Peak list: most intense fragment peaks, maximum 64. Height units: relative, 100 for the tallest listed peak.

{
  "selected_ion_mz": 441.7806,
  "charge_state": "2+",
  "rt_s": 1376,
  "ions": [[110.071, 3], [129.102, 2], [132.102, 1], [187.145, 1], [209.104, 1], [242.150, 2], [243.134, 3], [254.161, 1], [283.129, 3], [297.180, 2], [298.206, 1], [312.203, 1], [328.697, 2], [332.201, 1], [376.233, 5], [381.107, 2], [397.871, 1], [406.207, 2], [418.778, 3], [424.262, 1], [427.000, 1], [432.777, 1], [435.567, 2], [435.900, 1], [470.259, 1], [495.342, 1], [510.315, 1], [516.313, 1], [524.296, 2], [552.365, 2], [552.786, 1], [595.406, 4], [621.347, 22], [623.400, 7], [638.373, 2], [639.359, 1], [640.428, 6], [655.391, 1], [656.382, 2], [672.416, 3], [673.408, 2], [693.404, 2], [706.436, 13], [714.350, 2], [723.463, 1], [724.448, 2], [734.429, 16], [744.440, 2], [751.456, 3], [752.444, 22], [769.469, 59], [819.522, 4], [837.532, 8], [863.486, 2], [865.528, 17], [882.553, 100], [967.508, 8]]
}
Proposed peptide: LPRKGAQL - near certain, 99%
Elemental formula: C39H71N13O10 | Theoretical neutral mass: 881.5447 Da | Error: +2.2 ppm | Share of listed intensity explained: 65% | Cleavages seen: 7 of 7 | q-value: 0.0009 | Source protein: Small ribosomal subunit protein mS38 (AURKAIP1, Q9NWT8) | Organism: Homo sapiens | Precursor neutral mass: 881.547 Da
Peak assignments: 132.10 -> y1 | 242.15 -> y2-H2O | 243.13 -> y2-NH3 | 312.20 -> b6^2+ | 376.23 -> b7^2+ | 432.78 -> precursor-H2O^2+ | 495.34 -> b4 | 510.32 -> int(PRKGA) | 516.31 -> y5 | 552.37 -> b5 | 595.41 -> a6 | 623.40 -> b6 | 638.37 -> int(PRKGAQ) | 655.39 -> y6-NH3 | 672.42 -> y6 | 723.46 -> a7 | 734.43 -> b7-NH3 | 751.46 -> b7 | 752.44 -> y7-NH3 | 769.47 -> y7 | 882.55 -> precursor

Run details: The biological material was derived from Homo sapiens. Sample details: material: primary tumor tissue (colon); clinical group: colorectal adenocarcinoma; extract: HLA class I peptides (W6/32 immunoprecipitation). Enzyme: none (no digestion step). Acquired on Orbitrap Ascend.